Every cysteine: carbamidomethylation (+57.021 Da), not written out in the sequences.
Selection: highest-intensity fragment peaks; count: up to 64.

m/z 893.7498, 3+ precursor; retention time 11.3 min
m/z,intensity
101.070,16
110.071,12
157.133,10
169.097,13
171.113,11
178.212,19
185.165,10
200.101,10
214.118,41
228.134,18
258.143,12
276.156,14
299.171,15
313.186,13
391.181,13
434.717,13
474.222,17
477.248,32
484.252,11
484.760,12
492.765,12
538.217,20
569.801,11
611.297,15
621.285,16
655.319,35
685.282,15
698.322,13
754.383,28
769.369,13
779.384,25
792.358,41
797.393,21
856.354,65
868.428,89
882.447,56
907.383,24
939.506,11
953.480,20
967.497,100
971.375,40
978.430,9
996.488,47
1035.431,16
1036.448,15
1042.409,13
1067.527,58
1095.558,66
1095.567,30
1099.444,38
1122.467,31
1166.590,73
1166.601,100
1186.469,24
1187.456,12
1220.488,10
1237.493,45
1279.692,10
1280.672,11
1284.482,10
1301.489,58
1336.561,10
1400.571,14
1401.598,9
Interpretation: VNPYHSVAVQALVDSGADGNFM[Oxidation]DEK (very strong)
PTMs: oxidation on M22; Elemental formula: C115H175N31O41S; Calculated monoisotopic mass: 2678.2282 Da; Mass error: -0.3 ppm; Matched intensity: 66%; Bonds covered: 19 of 24; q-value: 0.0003; Neutral mass: 2678.228 Da
Assigned peaks:
m/z 101.070: imm. Q
m/z 110.071: imm. H
m/z 171.113: internal VA
m/z 200.101: internal QA
m/z 214.118: b2
m/z 228.134: internal VQ
m/z 258.143: y2-H2O
m/z 276.156: y2
m/z 299.171: internal AVQ
m/z 313.186: internal QAL
m/z 391.181: y3
m/z 434.717: b8^2+
m/z 474.222: y4-CH4SO
m/z 484.252: b9^2+
m/z 538.217: y4
m/z 611.297: b5
m/z 621.285: y5-CH4SO
m/z 655.319: internal PYHSVA
m/z 685.282: y5
m/z 698.322: b6
m/z 779.384: b7-H2O
m/z 797.393: b7
m/z 856.354: y7
m/z 868.428: b8
m/z 907.383: y8-CH4SO
m/z 939.506: a9
m/z 967.497: b9
m/z 971.375: y8
m/z 1035.431: y10-CH4SO
m/z 1042.409: y9
m/z 1095.558: b10
m/z 1099.444: y10
m/z 1122.467: y11-CH4SO
m/z 1166.590: b11
m/z 1186.469: y11
m/z 1237.493: y12-CH4SO
m/z 1279.692: b12
m/z 1284.482: y12-NH3
m/z 1301.489: y12
m/z 1336.561: y13-CH4SO
m/z 1400.571: y13

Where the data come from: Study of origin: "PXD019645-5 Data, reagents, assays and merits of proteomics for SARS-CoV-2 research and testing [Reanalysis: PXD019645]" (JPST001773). Deep-scale proteomes of cell line models used in SARS-CoV-2 research (Calu-3, Caco-2, ACE2-transfected A549, Vero E6) and proteome changes upon viral infection of Vero E6 cells, reanalysed here. Protease for the digest: trypsin. Spectra were acquired on Orbitrap Fusion Lumos.